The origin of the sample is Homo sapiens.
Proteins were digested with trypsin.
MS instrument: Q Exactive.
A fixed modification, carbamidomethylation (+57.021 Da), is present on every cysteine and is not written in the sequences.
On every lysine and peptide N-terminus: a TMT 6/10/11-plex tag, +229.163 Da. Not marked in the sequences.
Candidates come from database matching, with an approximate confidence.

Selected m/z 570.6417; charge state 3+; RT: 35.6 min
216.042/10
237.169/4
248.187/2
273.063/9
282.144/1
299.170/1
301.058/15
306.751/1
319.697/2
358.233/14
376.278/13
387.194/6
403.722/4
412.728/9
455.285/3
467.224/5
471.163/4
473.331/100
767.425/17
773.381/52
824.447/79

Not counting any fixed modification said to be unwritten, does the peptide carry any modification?
Yes, the peptide carries phosphorylation on Y9.

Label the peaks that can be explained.
mz,ion
473.331,y2+
824.447,b6+
773.381,y4+
767.425,b5+
301.058,internal GY[Phospho]
358.233,b1+
376.278,y1+
216.042,Y(ph) immonium
273.063,internal GY[Phospho]-CO
387.194,y4++
467.224,internal PPSQG
237.169,y2++
471.163,internal GLGY[Phospho]
455.285,b2+
299.170,internal QGL
282.144,internal PPS

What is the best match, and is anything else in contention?
QPPSQGLGY[Phospho]PK
Reliability: 0.99
Runners-up: n/a

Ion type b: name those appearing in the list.
b1, b2, b5 and b6.

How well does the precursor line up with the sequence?
Calculated m/z 570.6391 implies an error of +4.5 ppm.